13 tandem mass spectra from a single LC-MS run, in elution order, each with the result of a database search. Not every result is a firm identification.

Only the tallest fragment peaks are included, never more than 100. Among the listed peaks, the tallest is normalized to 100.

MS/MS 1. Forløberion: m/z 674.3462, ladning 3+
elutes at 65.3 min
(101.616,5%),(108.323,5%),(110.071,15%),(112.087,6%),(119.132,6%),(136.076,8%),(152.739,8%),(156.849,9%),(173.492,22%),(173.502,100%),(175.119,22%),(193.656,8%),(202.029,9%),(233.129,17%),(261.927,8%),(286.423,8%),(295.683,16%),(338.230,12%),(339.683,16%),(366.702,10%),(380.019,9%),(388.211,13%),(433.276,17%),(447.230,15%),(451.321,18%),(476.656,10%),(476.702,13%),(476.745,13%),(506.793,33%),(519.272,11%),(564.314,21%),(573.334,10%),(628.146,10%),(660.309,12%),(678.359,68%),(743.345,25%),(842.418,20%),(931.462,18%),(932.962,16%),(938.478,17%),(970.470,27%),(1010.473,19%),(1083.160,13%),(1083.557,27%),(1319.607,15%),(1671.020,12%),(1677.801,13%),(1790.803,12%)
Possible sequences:
1) [+304.2071]-QMNPYIQVTSHQN[+0.9840]R [fair]
2) [+304.2071]-QMNPYIQVTSHQ[+0.9840]NR [speculative]
Source protein: Ubiquitin-like modifier-activating enzyme 1 (Uba1, Q02053)
Taxon: Mus musculus
Annotation, assuming the first: 175.119 y1, 743.345 y6, 842.418 y7, 970.470 y8, 1083.557 y9, 433.276 b1, 564.314 b2, 678.359 b3, 938.478 b5, 110.071 immonium H, 112.087 immonium R-NH3, 136.076 immonium Y

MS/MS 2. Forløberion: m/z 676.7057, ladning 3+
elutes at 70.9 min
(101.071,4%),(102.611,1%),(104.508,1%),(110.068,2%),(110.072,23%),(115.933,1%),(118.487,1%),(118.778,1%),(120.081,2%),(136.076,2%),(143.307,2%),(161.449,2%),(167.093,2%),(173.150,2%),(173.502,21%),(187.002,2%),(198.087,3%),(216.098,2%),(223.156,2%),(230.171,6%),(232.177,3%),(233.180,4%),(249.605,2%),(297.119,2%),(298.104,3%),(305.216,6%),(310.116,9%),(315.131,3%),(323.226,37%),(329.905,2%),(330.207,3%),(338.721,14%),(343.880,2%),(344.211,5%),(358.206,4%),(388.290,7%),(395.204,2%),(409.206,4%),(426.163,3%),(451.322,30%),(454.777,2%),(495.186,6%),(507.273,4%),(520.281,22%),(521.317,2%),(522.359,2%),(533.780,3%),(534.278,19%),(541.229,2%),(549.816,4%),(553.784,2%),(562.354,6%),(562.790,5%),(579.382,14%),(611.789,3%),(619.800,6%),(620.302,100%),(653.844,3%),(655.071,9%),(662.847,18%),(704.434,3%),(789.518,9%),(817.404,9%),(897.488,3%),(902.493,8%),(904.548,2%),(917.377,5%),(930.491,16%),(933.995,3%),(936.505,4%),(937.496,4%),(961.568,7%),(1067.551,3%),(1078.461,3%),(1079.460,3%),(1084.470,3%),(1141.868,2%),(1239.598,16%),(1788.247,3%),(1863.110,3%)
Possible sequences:
1) [+304.2071]-Q[-17.0265]DAQSLHGDIPQK[+304.2071] [speculative]
2) [+304.2071]-QDAQ[-17.0265]SLHGDIPQK[+304.2071] [speculative]
Annotation, assuming the first: 451.322 y1, 579.382 y2, 338.721 y3^2, 789.518 y4, 904.548 y5, 961.568 y6, 549.816 y7^2, 817.404 b5, 930.491 b6, 1067.551 b7, 534.278 b7^2, 562.790 b8^2, 1239.598 b9, 620.302 b9^2, 562.354 y2-NH3, 330.207 y3-NH3^2, 553.784 b8-H2O^2, 611.789 b9-NH3^2, 902.493 a6, 198.087 internal QS-H2O, 216.098 internal QS, 310.116 internal HGD, 315.131 internal DAQ, 395.204 internal SLHG, 101.071 immonium Q, 110.072 immonium H, 305.216 intact tag

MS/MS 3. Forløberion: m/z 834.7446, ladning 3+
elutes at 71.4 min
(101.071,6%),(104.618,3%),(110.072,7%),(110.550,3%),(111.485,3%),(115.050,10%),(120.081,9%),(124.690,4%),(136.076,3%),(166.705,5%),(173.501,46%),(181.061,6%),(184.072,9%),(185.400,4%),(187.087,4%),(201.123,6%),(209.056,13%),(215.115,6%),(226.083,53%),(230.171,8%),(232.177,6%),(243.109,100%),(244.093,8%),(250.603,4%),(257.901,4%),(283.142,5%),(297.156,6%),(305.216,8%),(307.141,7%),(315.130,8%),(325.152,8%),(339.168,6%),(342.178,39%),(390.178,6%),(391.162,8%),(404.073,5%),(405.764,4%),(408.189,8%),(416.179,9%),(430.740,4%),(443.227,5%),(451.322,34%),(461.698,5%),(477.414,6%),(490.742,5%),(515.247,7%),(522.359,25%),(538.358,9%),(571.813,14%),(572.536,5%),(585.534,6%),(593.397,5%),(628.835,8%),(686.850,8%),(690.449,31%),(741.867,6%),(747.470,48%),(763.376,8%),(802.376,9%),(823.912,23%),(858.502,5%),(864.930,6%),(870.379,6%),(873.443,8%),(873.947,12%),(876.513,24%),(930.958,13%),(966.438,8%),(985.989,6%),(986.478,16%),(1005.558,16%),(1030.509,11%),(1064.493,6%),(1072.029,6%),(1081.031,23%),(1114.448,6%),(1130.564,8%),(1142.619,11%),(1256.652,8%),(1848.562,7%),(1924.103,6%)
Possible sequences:
1) NQVTAQDVFQDNHEEGPAAK[+304.2071] [firm]
Intensity explained: 70%
Source protein: X-ray repair cross-complementing protein 5 (Xrcc5, P27641)
Taxon: Mus musculus
Stretches of unproven order: N1-Q2, A5-Q6, F9-D11
Annotation: 451.322 y1, 522.359 y2, 593.397 y3, 690.449 y4, 747.470 y5, 876.513 y6, 1005.558 y7, 1142.619 y8, 571.813 y8^2, 1256.652 y9, 628.835 y9^2, 823.912 y12^2, 873.443 y13^2, 930.958 y14^2, 1030.509 y16^2, 1081.031 y17^2, 1130.564 y18^2, 243.109 b2, 342.178 b3, 443.227 b4, 858.502 y6-H2O, 741.867 y11-NH3^2, 864.930 y13-NH3^2, 985.989 y15-H2O^2, 986.478 y15-NH3^2, 1072.029 y17-H2O^2, 226.083 b2-NH3, 325.152 b3-NH3, 215.115 a2, 201.123 internal VT, 244.093 internal QD, 297.156 internal GPAA, 315.130 internal AQD, 391.162 internal FQD, 416.179 internal TAQD, 101.071 immonium Q, 110.072 immonium H, 120.081 immonium F, 305.216 intact tag, 873.947 y13^2 isotope

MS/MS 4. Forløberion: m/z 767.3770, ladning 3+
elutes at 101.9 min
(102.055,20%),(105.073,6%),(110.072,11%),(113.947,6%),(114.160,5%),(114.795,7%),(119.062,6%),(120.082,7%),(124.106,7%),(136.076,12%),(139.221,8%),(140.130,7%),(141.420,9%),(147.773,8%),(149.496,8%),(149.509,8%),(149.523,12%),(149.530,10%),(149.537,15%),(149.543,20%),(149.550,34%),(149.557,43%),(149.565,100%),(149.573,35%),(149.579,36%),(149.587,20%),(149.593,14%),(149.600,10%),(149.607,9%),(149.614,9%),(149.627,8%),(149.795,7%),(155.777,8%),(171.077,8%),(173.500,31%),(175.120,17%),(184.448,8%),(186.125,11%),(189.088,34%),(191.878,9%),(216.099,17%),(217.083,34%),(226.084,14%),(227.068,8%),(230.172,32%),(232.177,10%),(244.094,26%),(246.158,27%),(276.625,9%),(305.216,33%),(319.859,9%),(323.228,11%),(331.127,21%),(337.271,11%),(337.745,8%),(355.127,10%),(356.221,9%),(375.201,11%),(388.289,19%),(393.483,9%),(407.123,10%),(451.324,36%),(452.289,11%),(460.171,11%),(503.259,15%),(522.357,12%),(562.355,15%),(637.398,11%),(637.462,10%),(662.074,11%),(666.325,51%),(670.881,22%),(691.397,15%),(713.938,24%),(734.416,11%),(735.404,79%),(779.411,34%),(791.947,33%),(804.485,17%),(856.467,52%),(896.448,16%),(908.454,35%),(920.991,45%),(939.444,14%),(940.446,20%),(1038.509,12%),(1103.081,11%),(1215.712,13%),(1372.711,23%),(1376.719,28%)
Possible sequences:
1) SENEEELEK[+304.2071]ELYQEAR [firm]
Intensity explained: 37%
Source protein: Metaxin-1 (Mtx1, P47802)
Taxon: Mus musculus
Stretches of unproven order: S1-E2
Annotation: 175.120 y1, 246.158 y2, 375.201 y3, 503.259 y4, 666.325 y5, 779.411 y6, 908.454 y7, 670.881 y8^2, 735.404 y9^2, 791.947 y10^2, 856.467 y11^2, 920.991 y12^2, 217.083 b2, 331.127 b3, 460.171 b4, 189.088 a2, 691.397 internal EK[+304.2071]E, 804.485 internal ELEK[+304.2071], 102.055 immonium E, 136.076 immonium Y, 305.216 intact tag

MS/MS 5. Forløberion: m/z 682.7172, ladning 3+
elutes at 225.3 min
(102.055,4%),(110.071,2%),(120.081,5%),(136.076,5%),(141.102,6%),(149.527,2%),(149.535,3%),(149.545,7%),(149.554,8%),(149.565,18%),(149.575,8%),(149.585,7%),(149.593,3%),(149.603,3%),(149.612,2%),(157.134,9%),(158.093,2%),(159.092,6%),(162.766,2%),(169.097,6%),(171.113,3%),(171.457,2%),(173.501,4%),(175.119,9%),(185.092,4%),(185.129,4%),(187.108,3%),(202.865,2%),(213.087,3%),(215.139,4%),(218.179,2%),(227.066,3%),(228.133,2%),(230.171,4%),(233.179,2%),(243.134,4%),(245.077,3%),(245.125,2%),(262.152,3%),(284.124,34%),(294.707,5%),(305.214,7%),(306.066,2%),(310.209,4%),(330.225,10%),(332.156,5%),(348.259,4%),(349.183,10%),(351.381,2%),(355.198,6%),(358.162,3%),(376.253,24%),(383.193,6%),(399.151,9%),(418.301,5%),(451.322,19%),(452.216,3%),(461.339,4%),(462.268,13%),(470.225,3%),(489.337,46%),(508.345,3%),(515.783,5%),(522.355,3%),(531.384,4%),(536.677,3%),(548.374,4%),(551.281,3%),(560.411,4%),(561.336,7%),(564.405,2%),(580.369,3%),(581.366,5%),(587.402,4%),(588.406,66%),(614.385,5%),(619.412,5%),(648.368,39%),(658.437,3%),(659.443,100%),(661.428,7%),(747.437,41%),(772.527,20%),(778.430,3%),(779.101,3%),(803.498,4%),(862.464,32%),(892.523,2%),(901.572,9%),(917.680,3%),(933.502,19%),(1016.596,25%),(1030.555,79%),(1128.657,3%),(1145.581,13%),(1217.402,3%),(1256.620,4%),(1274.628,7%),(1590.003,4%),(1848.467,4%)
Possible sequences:
1) [+304.2071]-AIVAIEN[+0.9840]PADVSVISSR [firm]
Intensity explained: 75%
Source protein: Small ribosomal subunit protein uS2 (Rpsa, P14206)
Taxon: Mus musculus
Stretches of unproven order: none
Annotation: 175.119 y1, 262.152 y2, 349.183 y3, 462.268 y4, 561.336 y5, 648.368 y6, 747.437 y7, 862.464 y8, 933.502 y9, 1030.555 y10, 515.783 y10^2, 1145.581 y11, 1274.628 y12, 376.253 b1, 489.337 b2, 588.406 b3, 659.443 b4, 772.527 b5, 901.572 b6, 1016.596 b7, 158.093 y1-NH3, 245.125 y2-NH3, 332.156 y3-NH3, 1256.620 y12-H2O, 348.259 a1, 461.339 a2, 560.411 a3, 141.102 internal PA-CO, 157.134 internal AI-CO, 169.097 internal PA, 171.113 internal VA, 185.092 internal N[+0.9840]P-CO, 185.129 internal AI, 187.108 internal VS, 213.087 internal N[+0.9840]P, 215.139 internal IE-CO, 227.066 internal EN[+0.9840]-H2O, 243.134 internal IE, 245.077 internal EN[+0.9840], 284.124 internal N[+0.9840]PA, 358.162 internal IEN[+0.9840], 383.193 internal PADV, 399.151 internal N[+0.9840]PAD, 470.225 internal PADVS, 102.055 immonium E, 305.214 intact tag

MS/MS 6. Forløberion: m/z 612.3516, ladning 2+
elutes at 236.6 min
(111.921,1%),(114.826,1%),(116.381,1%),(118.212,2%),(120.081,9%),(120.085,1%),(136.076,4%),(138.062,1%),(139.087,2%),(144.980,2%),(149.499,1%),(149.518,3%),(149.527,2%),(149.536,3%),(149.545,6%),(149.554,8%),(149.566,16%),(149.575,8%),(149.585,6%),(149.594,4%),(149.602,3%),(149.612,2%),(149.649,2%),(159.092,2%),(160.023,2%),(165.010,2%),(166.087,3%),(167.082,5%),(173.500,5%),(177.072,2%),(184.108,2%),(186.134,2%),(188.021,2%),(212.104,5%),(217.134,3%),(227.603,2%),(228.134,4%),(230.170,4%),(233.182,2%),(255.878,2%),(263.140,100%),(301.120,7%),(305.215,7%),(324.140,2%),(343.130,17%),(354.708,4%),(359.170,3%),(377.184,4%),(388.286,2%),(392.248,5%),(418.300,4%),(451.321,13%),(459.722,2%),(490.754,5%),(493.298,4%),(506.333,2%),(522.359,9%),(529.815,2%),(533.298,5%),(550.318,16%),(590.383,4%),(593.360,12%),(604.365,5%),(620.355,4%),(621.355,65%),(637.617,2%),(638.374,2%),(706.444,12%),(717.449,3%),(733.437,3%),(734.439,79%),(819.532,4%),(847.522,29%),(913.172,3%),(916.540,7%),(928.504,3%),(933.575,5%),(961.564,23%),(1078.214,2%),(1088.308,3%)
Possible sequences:
1) [+304.2071]-STGALLNPF [firm]
Intensity explained: 63%
Source protein: DNA polymerase alpha catalytic subunit (Pola1, P33609)
Taxon: Mus musculus
Stretches of unproven order: none
Annotation: 166.087 y1, 263.140 y2, 377.184 y3, 392.248 b1, 493.298 b2, 550.318 b3, 621.355 b4, 734.439 b5, 847.522 b6, 961.564 b7, 359.170 y3-H2O, 593.360 a4, 706.444 a5, 819.532 a6, 933.575 a7, 184.108 internal NP-CO, 212.104 internal NP, 228.134 internal LN, 120.081 immonium F, 305.215 intact tag

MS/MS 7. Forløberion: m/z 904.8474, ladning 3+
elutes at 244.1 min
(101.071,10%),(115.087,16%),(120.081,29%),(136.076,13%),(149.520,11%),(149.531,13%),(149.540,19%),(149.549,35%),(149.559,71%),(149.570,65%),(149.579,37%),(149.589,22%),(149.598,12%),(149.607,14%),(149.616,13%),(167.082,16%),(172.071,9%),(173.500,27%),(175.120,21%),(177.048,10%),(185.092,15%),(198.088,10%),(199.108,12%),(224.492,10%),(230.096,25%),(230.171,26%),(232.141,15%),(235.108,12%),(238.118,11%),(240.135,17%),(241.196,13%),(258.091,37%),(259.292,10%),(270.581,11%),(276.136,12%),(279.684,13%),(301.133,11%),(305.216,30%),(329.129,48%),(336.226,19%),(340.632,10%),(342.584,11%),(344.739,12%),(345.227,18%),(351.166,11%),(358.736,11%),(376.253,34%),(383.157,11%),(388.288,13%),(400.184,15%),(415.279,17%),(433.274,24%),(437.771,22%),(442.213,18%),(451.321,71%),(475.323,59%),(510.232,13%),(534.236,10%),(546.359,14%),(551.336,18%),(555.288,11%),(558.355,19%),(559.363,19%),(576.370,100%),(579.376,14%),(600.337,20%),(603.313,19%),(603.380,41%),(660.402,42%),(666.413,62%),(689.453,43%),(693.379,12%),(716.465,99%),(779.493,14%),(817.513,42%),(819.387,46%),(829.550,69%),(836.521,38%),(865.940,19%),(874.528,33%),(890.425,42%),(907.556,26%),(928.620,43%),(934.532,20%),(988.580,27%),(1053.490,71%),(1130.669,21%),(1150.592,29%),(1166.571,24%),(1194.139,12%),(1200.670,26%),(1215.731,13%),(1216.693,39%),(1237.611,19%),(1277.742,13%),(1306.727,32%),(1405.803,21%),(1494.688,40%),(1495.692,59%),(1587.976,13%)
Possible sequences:
1) [+304.2071]-QLGIIVSDFQPSSQAGLSQK[+304.2071] at M+1 [firm]
Intensity explained: 27%
Source protein: Mediator of RNA polymerase II transcription subunit 10 (Med10, Q9CXU0)
Taxon: Mus musculus
Stretches of unproven order: S7-D8, P11-Q14
Annotation: 451.321 y1, 579.376 y2, 666.413 y3, 779.493 y4, 836.521 y5, 907.556 y6, 1306.727 y10, 433.274 b1, 546.359 b2, 603.380 b3, 716.465 b4, 829.550 b5, 928.620 b6, 1130.669 b8, 1277.742 b9, 1405.803 b10, 400.184 internal QPSS, 101.071 immonium Q, 120.081 immonium F, 305.216 intact tag

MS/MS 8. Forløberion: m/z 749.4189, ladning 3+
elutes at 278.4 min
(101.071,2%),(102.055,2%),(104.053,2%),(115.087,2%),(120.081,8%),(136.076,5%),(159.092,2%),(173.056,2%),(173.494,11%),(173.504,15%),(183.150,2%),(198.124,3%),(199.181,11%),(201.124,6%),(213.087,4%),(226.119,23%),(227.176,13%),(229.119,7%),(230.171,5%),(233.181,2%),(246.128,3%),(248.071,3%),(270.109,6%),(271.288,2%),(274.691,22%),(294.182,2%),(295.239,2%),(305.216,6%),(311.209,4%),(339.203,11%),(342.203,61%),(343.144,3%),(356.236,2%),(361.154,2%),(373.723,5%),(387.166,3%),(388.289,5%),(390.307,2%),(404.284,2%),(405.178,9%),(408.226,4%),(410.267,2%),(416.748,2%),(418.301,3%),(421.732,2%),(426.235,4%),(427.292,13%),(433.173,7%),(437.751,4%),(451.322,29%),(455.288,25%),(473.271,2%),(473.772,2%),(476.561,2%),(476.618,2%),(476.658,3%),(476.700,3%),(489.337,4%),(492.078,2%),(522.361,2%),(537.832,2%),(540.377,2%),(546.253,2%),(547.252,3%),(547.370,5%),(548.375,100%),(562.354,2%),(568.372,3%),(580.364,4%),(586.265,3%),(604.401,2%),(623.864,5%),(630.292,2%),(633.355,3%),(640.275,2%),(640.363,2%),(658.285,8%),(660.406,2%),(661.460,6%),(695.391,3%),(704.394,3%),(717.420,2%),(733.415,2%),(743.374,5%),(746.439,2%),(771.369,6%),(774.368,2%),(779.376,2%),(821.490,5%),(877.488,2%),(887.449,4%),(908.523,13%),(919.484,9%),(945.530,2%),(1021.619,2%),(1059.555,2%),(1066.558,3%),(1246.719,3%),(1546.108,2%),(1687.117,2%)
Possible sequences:
1) IIDLIPDGYPQISC[+57.0215]LPK[+304.2071] [firm]
Intensity explained: 65%
Source protein: Sodium/potassium-transporting ATPase subunit beta-3 (Atp1b3, P97370)
Taxon: Mus musculus
Stretches of unproven order: P6-Y9, P10-I12
Annotation: 451.322 y1, 548.375 y2, 274.691 y2^2, 661.460 y3, 821.490 y4, 908.523 y5, 1246.719 y8, 623.864 y8^2, 227.176 b2, 342.203 b3, 455.288 b4, 568.372 b5, 199.181 a2, 427.292 a4, 540.377 a5, 173.056 internal DG, 198.124 internal PQ-CO, 201.124 internal IS, 213.087 internal PD, 226.119 internal PQ, 229.119 internal ID, 248.071 internal SC[+57.0215], 270.109 internal PDG, 339.203 internal PQI, 343.144 internal ISC[+57.0215]-H2O, 361.154 internal ISC[+57.0215], 426.235 internal PQIS, 433.173 internal PDGY, 586.265 internal PQISC[+57.0215], 658.285 internal PDGYPQ, 101.071 immonium Q, 136.076 immonium Y, 305.216 intact tag

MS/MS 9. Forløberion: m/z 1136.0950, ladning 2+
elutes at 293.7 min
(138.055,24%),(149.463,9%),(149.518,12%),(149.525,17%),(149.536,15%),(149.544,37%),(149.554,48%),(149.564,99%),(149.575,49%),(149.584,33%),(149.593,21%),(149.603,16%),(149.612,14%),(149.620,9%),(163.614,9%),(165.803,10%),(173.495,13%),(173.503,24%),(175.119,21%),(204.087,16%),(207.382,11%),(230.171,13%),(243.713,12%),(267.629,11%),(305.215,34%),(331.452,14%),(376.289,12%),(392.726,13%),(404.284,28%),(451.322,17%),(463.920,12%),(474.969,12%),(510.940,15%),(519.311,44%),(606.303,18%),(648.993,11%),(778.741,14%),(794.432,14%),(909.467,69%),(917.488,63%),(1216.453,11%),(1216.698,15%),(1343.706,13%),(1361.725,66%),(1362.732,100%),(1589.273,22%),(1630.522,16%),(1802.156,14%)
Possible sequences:
1) [+304.2071]-VDQFDPFTVPTISAIC[+57.0215]R at M+1 [good]
Intensity explained: 41%
Source protein: DNA primase small subunit (Prim1, P20664)
Taxon: Mus musculus
Stretches of unproven order: Q3-F4, P6-V9, P10-I12, S13-C16
Annotation: 175.119 y1, 606.303 y5, 917.488 y8, 1361.725 y12, 404.284 b1, 519.311 b2, 794.432 b4, 909.467 b5, 1343.706 y12-H2O, 376.289 a1, 305.215 intact tag, 1362.732 y12 isotope

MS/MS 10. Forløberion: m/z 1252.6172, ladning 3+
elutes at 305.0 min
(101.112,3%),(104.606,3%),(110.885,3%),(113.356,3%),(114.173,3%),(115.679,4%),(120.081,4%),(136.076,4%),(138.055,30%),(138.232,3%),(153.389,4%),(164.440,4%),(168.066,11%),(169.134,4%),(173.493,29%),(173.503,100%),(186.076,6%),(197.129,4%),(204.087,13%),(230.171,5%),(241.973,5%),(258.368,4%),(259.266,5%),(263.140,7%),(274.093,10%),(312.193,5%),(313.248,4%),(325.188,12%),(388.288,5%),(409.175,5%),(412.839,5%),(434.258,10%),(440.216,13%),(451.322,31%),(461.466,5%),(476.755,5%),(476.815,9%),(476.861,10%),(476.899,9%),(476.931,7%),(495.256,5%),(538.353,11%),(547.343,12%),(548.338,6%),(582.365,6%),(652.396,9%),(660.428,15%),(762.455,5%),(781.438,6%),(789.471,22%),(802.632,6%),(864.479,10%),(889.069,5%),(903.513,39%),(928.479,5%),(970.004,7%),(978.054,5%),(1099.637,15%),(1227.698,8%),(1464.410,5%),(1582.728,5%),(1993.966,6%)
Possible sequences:
1) [+304.2071]-ELLENPVQPINDMSYFGC[+57.0215]LDSVM[+15.9949]ENSK[+304.2071] at M+2 [good]
Intensity explained: 37%
Source protein: Talin-1 (Tln1, P26039)
Taxon: Mus musculus
Stretches of unproven order: P6-V7, P9-V22
Annotation: 451.322 y1, 538.353 y2, 652.396 y3, 781.438 y4, 928.479 y5, 434.258 b1, 547.343 b2, 660.428 b3, 789.471 b4, 903.513 b5, 1099.637 b7, 1227.698 b8, 864.479 y5-CH4SO, 325.188 internal PVQ, 440.216 internal ENPV, 120.081 immonium F, 136.076 immonium Y

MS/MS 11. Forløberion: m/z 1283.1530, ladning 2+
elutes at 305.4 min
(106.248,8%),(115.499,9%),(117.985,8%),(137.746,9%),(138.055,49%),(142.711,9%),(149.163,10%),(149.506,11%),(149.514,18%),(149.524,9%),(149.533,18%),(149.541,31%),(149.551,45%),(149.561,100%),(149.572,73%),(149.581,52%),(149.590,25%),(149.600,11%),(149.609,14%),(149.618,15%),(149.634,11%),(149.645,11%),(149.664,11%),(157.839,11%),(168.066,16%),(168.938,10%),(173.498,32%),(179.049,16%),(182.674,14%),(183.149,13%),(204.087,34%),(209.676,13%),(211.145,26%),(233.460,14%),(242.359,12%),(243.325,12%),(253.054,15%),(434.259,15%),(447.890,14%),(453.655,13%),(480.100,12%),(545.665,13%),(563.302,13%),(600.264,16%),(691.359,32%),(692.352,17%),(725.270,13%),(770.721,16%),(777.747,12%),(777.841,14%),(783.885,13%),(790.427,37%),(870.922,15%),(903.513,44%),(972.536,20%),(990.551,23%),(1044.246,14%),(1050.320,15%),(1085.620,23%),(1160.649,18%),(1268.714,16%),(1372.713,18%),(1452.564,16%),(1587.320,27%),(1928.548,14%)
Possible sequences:
1) [+304.2071]-EEQVISLGPQVAEGENVFGVC[+57.0215] [good]
Intensity explained: 18%
Source protein: Small ribosomal subunit protein uS11 (Rps14, P62264)
Taxon: Mus musculus
Stretches of unproven order: L7-G8, P9-V20
Annotation: 179.049 y1, 434.259 b1, 563.302 b2, 691.359 b3, 790.427 b4, 903.513 b5, 990.551 b6, 1160.649 b8, 972.536 b6-H2O, 1085.620 b7-H2O

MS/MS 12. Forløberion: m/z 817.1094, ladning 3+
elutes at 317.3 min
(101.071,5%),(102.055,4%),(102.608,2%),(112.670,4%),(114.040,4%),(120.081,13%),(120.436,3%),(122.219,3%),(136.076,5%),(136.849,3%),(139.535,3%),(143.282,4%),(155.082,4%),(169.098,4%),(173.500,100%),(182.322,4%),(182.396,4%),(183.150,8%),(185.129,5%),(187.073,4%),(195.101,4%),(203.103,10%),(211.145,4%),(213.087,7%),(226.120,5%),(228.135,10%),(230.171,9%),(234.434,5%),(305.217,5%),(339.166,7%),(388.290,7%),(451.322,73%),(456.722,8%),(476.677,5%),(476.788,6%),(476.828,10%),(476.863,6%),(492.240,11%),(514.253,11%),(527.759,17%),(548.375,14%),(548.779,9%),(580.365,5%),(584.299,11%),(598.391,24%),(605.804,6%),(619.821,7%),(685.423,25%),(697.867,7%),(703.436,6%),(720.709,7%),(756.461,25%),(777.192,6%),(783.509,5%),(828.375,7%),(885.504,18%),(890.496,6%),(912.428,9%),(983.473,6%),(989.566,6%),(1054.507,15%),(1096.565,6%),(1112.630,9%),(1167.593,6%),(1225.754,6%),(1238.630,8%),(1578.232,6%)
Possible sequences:
1) LAPITSDPTEAAAVGAVEASFK[+304.2071] [good]
Intensity explained: 36%
Source protein: Pyruvate kinase PKM (Pkm, P52480)
Taxon: Mus musculus
Stretches of unproven order: L1-A2, P3-A11, G15-V17
Annotation: 451.322 y1, 598.391 y2, 685.423 y3, 756.461 y4, 885.504 y5, 1112.630 y8, 185.129 b2, 1096.565 b11, 1167.593 b12, 1238.630 b13, 228.135 internal AVG, 514.253 internal PITSD, 102.055 immonium E, 120.081 immonium F, 305.217 intact tag

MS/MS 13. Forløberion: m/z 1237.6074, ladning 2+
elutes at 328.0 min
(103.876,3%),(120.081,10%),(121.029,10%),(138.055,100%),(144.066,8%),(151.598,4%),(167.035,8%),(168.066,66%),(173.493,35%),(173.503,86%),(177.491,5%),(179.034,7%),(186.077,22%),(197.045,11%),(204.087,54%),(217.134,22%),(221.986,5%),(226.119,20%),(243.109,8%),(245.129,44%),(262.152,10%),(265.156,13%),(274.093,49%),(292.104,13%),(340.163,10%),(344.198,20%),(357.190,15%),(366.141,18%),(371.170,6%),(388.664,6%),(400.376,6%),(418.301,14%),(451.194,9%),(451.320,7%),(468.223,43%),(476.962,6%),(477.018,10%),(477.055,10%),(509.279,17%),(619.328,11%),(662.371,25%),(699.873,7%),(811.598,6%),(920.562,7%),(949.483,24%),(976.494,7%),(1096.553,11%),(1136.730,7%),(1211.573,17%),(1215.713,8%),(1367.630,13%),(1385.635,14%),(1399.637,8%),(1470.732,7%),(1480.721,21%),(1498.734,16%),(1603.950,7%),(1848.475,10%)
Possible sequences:
1) [+304.2071]-LEDGTEFDSSLPQNQPFVF [firm]
Intensity explained: 20%
Source protein: Peptidyl-prolyl cis-trans isomerase FKBP2 (Fkbp2, P45878)
Taxon: Mus musculus
Stretches of unproven order: E2-D3, G4-E6, P12-Q15, P16-F17, V18-F19
Annotation: 265.156 y2, 509.279 y4, 976.494 y8, 418.301 b1, 662.371 b3, 949.483 b6, 1096.553 b7, 1211.573 b8, 1385.635 b10, 1498.734 b11, 1367.630 b10-H2O, 1480.721 b11-H2O, 1470.732 a11, 120.081 immonium F

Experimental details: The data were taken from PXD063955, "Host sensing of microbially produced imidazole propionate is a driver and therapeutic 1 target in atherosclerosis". Species sampled: Mus musculus. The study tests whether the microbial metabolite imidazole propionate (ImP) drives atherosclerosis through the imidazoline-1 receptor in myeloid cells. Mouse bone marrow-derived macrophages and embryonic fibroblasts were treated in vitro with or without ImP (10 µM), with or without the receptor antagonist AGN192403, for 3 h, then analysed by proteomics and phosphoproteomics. Proteins were subjected to digestion with trypsin. Spectra were recorded on Orbitrap Fusion using HCD fragmentation.